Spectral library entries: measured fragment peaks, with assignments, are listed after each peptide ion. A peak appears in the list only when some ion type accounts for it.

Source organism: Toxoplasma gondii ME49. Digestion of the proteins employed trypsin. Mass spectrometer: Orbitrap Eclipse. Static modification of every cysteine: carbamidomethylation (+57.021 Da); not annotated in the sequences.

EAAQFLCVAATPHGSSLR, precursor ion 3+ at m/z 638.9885
```text
[120.080,96] (Imm-F)
[133.043,79] (Imm-C(cam))
[173.092,165] (a2)
[183.076,103] (b2-H2O)
[200.103,240] (internal-AQ)
[201.087,170] (b2)
[232.111,174] (internal-CV-CO)
[254.114,99] (b3-H2O)
[260.107,106] (internal-CV)
[271.140,137] (internal-AAQ)
[274.122,123] (internal-LC)
[328.678,137] (y6^2)
[331.144,109] (internal-CVA)
[368.199,62] (y7-H2O^2)
[373.190,58] (internal-LCV)
[377.204,173] (y7^2)
[382.173,158] (b4-H2O)
[421.191,94] (internal-FLC)
[489.760,56] (y10-H2O^2)
[498.766,145] (y10^2)
[519.290,150] (y5)
[529.242,118] (b5-H2O)
[548.299,96] (y11^2)
[628.316,323] (y12^2)
[656.352,112] (y6)
[684.861,137] (y13^2)
[753.402,999] (y7)
[758.393,127] (y14^2)
[854.449,337] (y8)
[925.486,412] (y9)
[996.524,733] (y10)
[1095.588,297] (y11)
[1255.625,178] (y12)
```
Reliability: 99%

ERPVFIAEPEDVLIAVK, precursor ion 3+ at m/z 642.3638
```text
[120.080,105] (Imm-F)
[129.101,58] (y1-H2O)
[130.086,37] (y1-NH3)
[147.112,89] (y1)
[185.127,37] (internal-IA)
[199.107,83] (internal-EP-CO)
[201.086,121] (internal-AE)
[209.091,30] (internal-EP-H2O)
[227.102,114] (internal-EP)
[246.180,67] (y2)
[269.124,56] (b2-NH3)
[286.150,78] (b2)
[298.213,31] (internal-LIA)
[315.175,43] (b5^2)
[317.217,134] (y3)
[328.186,31] (internal-DVL)
[342.129,197] (internal-PED)
[371.716,95] (b6^2)
[407.234,95] (b7^2)
[430.302,98] (y4)
[441.197,143] (internal-PEDV)
[441.268,35] (internal-DVLI)
[482.271,109] (b4)
[483.282,47] (y9-H2O^2)
[492.292,687] (y9^2)
[543.387,164] (y5)
[554.282,258] (internal-PEDVL)
[601.345,116] (a5)
[611.323,28] (b5-H2O)
[629.340,889] (b5)
[667.366,128] (internal-PEDVLI)
[714.429,234] (a6)
[742.424,673] (b6)
[757.480,268] (y7)
[785.466,195] (a7)
[813.461,722] (b7)
[868.513,31] (y8-H2O)
[886.523,262] (y8)
[914.509,286] (a8)
[924.494,36] (b8-H2O)
[942.504,832] (b8)
[983.576,999] (y9)
[1094.610,57] (y10-H2O)
[1112.621,73] (y10)
[1183.660,97] (y11)
```
Reliability: 99%

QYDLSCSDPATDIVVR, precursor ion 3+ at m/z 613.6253
```text
[133.042,132] (Imm-C(cam))
[141.102,142] (internal-PA-CO)
[169.097,148] (internal-PA)
[175.118,165] (y1)
[185.165,129] (internal-IV-CO)
[201.123,151] (internal-LS)
[213.160,110] (internal-IV)
[264.135,141] (a2)
[275.103,88] (b2-NH3)
[363.100,92] (internal-CSD)
[373.257,166] (y3)
[385.172,102] (internal-DPAT)
[389.145,135] (b3-H2O)
[390.132,96] (b3-NH3)
[407.157,134] (b3)
[426.749,170] (y8-H2O^2)
[435.757,416] (y8^2)
[450.127,87] (internal-SCSD)
[486.341,395] (y4)
[502.233,142] (b4-H2O)
[520.242,153] (b4)
[589.262,103] (b5-H2O)
[601.368,267] (y5)
[607.270,93] (b5)
[702.417,836] (y6)
[773.453,621] (y7)
[852.497,176] (y8-H2O)
[870.509,999] (y8)
[951.354,171] (b8-H2O)
[969.367,139] (b8)
```
Reliability: 99%